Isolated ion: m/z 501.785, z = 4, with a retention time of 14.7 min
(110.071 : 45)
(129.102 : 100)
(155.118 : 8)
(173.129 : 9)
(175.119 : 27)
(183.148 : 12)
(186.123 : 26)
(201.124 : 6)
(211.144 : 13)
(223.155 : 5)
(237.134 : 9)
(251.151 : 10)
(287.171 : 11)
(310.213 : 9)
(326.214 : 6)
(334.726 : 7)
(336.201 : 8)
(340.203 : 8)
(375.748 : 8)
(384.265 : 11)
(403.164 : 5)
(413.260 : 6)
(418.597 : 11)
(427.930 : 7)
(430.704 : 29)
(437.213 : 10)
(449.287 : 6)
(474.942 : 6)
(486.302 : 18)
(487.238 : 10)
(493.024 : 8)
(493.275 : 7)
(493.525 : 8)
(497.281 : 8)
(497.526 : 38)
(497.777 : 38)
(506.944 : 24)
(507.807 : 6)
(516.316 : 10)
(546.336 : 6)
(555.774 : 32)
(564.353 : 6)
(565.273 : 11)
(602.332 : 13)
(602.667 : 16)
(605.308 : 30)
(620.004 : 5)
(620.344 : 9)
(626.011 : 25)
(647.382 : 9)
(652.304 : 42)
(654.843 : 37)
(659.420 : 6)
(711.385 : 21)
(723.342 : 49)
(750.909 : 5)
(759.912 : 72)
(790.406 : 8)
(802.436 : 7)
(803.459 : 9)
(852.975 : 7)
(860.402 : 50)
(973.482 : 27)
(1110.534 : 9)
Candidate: KATGKPLVVHLHASQFDR (99%)
PTMs: none
Theoretical neutral mass: 2003.1065 Da
Backbone bonds with an ion: 14 of 17
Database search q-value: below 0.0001
From protein: starch synthase (Amuc_1869, B2UN72)
Residues: 173-190
Organism: Akkermansia muciniphila
Observed mass: 2003.111 Da
Annotated peaks: 759.91 y13++, 860.40 y7, 723.34 y6, 110.07 H immonium, 652.30 y5, 497.78 p-NH3++++ M+1, 497.53 p-NH3++++, 654.84 y11++, 555.77 y9++, 605.31 y10++, 430.70 y7++, 175.12 y1, 973.48 y8, 186.12 internal GK, 626.01 y17+++, 506.94 y13+++, 711.39 y12++, 486.30 b5, 602.67 y16+++ M+1, 211.14 internal PL, 602.33 y16+++, 183.15 internal PL-CO, 565.27 y4, 287.17 internal TGK, 516.32 b10++, 251.15 internal HL, 437.21 y3, 1110.53 y9, 310.21 internal PLV, 237.13 internal VH, 336.20 internal VVH, 497.28 p-H2O++++, 427.93 b12+++, 507.81 b10-NH3++, 546.34 internal PLVVH, 659.42 internal PLVVHL, 564.35 b11-NH3++, 449.29 internal LVVH, 223.16 internal HL-CO, 750.91 y13-H2O++

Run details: The biological material was derived from Akkermansia muciniphila ATCC BAA-835. The peptides come from proteins digested with trypsin. Instrument: Orbitrap Exploris 480; fragmentation: HCD.